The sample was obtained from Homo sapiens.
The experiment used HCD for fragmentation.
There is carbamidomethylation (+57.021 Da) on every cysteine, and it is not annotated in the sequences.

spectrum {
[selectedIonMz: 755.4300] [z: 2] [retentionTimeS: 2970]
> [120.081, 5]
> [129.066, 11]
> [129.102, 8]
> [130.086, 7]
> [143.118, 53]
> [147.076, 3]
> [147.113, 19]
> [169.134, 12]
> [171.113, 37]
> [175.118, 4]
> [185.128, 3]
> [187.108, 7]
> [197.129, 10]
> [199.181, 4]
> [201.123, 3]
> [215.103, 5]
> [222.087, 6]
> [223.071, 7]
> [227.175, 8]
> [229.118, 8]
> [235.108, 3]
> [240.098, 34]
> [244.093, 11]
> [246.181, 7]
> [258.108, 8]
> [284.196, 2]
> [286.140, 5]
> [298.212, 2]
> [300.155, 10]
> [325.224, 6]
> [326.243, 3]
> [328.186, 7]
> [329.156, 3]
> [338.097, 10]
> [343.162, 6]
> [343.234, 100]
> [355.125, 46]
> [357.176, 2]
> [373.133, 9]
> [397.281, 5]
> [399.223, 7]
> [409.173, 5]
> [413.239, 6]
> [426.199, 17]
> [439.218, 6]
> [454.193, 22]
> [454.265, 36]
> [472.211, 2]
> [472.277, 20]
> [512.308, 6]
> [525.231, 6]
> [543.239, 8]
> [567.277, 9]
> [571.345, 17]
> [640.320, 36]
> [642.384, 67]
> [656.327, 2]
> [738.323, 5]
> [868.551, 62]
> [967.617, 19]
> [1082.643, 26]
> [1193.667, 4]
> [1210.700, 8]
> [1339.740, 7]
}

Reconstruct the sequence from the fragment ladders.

The neutral mass of the precursor (m/z 755.4300, 2+) is 1508.845 Da.

y ions in order from the C-terminus, measured from water plus a proton (19.018):
y1 147.113: +128.095 = K
y2 246.181: +99.068 = V
y3 343.234: +97.053 = P
y4 472.277: +129.043 = E
y5 571.345: +99.068 = V
y6 642.384: +71.039 = A
y8 868.551: +226.167 = possibly L/I + L/I
y9 967.617: +99.066 = V
y10 1082.643: +115.026 = D
y11 1210.700: +128.057 = Q
y12 1339.740: +129.040 = E
Spacing between the final y ion and MH+: 170.11 = perhaps A + V, or G + L/I (order unknown)

The b-ion series, read from the N-terminus, with a start of 1.007 (one proton):
b2 171.113: +170.106 = perhaps A + V, or G + L/I (order unknown)
b3 300.155: +129.042 = E
b5 543.239: +243.084 = perhaps D + Q, or E + N, or G + W (order unknown)

So far the sequence reads {170.106}EQDV{226.167}AVEPVK, with masses in place of the unread parts.

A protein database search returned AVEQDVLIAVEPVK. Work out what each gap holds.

170.106: AV, 170.106 by calculation
226.167: LI, 226.168 by calculation
Whole peptide: calculated 1508.845 Da, measured 1508.845.

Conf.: 99%
Fragment annotation: y1 +K (147.113), y2 +V (246.181), y3 +P (343.234), y4 +E (472.277), y5 +V (571.345), y6 +A (642.384), y8 +LI (868.551), y9 +V (967.617), y10 +D (1082.643), y11 +Q (1210.700), y12 +E (1339.740), b2 +AV (171.113), b3 +E (300.155), b5 +QD (543.239), y1-H2O (129.102), y1-NH3 (130.086), y3-H2O (325.224), y4-H2O (454.265), y11-NH3 (1193.667), b5-H2O (525.231), a2 (143.118), int. PV-CO (169.134), int. IA (185.128), int. DV-CO (187.108), int. PV (197.129), int. LI-CO (199.181), int. VE-CO (201.123), int. DV (215.103), int. LI (227.175), int. VE (229.118), int. EQ-H2O (240.098), int. QD (244.093), int. EQ (258.108), int. IAV (284.196), int. LIA (298.212), int. VLI (326.243), int. DVL (328.186), int. QDV (343.162), int. EQD-H2O (355.125), int. VEQ (357.176), int. EQD (373.133), int. VLIA (397.281), int. IAVE (413.239)